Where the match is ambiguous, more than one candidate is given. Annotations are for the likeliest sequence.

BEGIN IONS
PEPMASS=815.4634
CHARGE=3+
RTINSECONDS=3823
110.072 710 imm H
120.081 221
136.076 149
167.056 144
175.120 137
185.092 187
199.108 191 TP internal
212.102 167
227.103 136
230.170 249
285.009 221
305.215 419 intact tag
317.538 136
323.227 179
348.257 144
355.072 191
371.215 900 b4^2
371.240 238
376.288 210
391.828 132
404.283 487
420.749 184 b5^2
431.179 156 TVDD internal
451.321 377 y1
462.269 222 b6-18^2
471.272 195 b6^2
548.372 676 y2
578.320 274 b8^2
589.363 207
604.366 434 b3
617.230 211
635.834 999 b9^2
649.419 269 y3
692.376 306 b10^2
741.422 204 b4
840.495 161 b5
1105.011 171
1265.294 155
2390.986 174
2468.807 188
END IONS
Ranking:
1. (+304.21)-GLEHVTVDDLVAEITPK(+304.21) (confidence 99%)
PTMs: a TMTpro tag on the N-terminus and a TMTpro tag on K17; Molecular formula: C97[13C]14H184N22[15N]4O34; Theoretical neutral mass: 2443.3819 Da; Precursor mass error: -5.5 ppm; Bond coverage: 10 of 16; Source protein: Transcription and mRNA export factor ENY2 (ENY2, Q9NPA8); Precursor neutral mass: 2443.368 Da; Residues the ladder does not order: G1-E3, V7-D8, V11-I14

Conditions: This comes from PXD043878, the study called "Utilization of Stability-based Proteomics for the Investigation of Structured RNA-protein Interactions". Source organism: Homo sapiens. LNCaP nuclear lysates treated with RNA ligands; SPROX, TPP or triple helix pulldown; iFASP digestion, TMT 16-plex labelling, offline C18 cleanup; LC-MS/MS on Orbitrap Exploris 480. Recorded for this sample: strain: LNCaP; material: nuclear lysate. For digestion, trypsin was used. Instrument used: Orbitrap Exploris 480. Fragmentation used: HCD.